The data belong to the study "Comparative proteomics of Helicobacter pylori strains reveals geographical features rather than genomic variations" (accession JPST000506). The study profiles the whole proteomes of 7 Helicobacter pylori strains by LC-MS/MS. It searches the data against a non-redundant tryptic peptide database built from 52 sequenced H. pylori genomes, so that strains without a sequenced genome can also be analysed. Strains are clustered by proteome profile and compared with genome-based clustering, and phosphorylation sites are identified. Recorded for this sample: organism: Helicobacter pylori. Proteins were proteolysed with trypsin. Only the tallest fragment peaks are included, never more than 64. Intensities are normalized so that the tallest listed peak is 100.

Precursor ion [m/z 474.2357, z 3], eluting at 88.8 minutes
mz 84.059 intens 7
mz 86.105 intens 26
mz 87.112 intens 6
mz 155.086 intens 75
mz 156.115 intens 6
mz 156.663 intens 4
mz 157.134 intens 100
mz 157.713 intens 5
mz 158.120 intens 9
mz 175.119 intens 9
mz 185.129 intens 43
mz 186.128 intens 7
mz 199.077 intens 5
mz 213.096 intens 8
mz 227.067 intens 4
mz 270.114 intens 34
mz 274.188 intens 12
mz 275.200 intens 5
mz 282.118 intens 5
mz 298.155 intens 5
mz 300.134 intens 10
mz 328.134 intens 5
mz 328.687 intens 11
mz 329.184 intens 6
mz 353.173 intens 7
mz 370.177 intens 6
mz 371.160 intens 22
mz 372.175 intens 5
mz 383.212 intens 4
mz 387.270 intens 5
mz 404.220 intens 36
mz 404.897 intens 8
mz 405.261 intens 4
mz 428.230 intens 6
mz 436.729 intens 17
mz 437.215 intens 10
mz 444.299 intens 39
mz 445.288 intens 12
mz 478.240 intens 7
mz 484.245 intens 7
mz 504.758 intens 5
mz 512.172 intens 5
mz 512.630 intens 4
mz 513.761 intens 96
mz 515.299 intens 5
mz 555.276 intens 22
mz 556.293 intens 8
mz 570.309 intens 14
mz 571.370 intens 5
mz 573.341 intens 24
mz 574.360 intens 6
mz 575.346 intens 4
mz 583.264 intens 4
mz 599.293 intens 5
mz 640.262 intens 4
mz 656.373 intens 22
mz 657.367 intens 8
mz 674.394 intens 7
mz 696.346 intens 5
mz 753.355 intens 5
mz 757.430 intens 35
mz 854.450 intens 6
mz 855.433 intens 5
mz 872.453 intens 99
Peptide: FSFGQNALQH(+57.02)SK - 35%; or FSFGQNALQHSK(+57.02) - 5%
Annotation for the first candidate: 428.230 y3; 556.293 y4; 854.450 y7